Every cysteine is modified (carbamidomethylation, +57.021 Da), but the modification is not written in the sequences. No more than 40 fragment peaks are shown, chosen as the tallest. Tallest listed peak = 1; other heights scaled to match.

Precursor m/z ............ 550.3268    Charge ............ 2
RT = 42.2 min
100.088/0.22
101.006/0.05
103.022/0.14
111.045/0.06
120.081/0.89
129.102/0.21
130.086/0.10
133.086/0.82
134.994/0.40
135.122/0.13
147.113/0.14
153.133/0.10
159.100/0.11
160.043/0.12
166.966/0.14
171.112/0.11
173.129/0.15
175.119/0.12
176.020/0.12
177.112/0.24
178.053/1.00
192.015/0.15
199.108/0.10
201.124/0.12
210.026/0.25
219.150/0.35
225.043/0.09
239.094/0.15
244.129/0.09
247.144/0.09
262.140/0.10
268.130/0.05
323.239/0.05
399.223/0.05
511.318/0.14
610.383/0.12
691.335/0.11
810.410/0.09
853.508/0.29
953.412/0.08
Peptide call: VFSGVVSTGLK[+6.0201] (confidence 80%)
Identified fragments:
120.08,immonium F
135.12,y1-H2O
153.13,y1
219.15,a2
244.13,int SGV
247.14,b2
323.24,y3
511.32,y5
610.38,y6
853.51,y9

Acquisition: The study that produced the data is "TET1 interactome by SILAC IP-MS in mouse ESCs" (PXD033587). The sample was obtained from Mus musculus. The sample: material: embryonic stem cells; silac mix: Tet1 FLAG IP (light) vs empty vector IP (heavy). The digestion used trypsin. Instrument used: LTQ Orbitrap Velos. Fragmentation used: HCD.